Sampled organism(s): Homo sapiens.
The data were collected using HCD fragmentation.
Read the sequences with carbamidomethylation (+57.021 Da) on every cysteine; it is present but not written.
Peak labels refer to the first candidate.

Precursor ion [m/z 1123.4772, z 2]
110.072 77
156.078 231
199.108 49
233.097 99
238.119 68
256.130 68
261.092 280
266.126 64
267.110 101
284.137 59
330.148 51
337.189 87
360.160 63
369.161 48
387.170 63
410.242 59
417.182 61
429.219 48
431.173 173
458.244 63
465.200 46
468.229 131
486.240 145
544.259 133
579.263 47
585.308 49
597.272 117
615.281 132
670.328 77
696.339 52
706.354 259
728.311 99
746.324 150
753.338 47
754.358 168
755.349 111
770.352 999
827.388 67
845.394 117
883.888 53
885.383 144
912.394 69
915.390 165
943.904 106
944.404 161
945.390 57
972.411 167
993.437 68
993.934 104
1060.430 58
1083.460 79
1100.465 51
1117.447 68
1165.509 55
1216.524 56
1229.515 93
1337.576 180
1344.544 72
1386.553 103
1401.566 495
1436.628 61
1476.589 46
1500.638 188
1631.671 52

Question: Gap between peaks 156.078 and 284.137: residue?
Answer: That is a gap of 128.059, so it matches glutamine (Q) (residue mass 128.059).

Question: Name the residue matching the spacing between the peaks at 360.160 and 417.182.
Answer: The gap amounts to 57.022; the matching residue is glycine (G) at residue mass 57.021.

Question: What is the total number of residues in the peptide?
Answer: Number of residues: 20.

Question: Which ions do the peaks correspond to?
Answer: {"y(1)": 156.08, "y(2)": 284.14, "y(3)": 431.17, "y(4)": 544.26, "y(6)": 770.35, "y(7)": 885.38, "y(8)": 972.41, "y(9)": 1100.47, "y(10)": 1229.52, "y(11)": 1344.54, "y(12)": 1401.57, "y(13)": 1500.64, "y(14)": 1631.67, "y(16)^2": 915.39, "y(17)^2": 943.90, "y(18)^2": 993.44, "b(2)": 261.09, "b(3)": 360.16, "b(4)": 417.18, "b(6)": 615.28, "b(7)": 746.32, "b(8)": 845.39, "y(2)-H2O": 266.13, "y(2)-NH3": 267.11, "y(6)-CH4SO": 706.35, "y(13)-CH4SO": 1436.63, "b(6)-H2O": 597.27, "b(7)-H2O": 728.31, "b(8)-H2O": 827.39, "a(2)": 233.10, "PT internal": 199.11, "GPT-H2O internal": 238.12, "GPT internal": 256.13, "PTM internal": 330.15, "GPTM internal": 387.17, "PTMV internal": 429.22, "PTMVG internal": 486.24, "imm. H": 110.07, "y(17)^2 M+1": 944.40, "y(18)^2 M+1": 993.93}

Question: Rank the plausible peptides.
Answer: MEVGPTMVGDEQSDPELM(ox)QH
Est. probability: 99%

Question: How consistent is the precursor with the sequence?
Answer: The computed m/z is 1123.4741; the error is therefore +2.7 ppm.

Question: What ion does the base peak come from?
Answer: Peak at m/z 770.352, assigned y(6): the last 6 residues (PELMQH), charge 1+.

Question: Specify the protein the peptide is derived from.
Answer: GTP cyclohydrolase 1 feedback regulatory protein (GCHFR, P30047), residues 12 to 31.

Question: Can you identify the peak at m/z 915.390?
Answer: The annotation at m/z 915.390 is y(16)^2, which stands for the last 16 residues (PTMVGDEQSDPELMQH), charge 2+.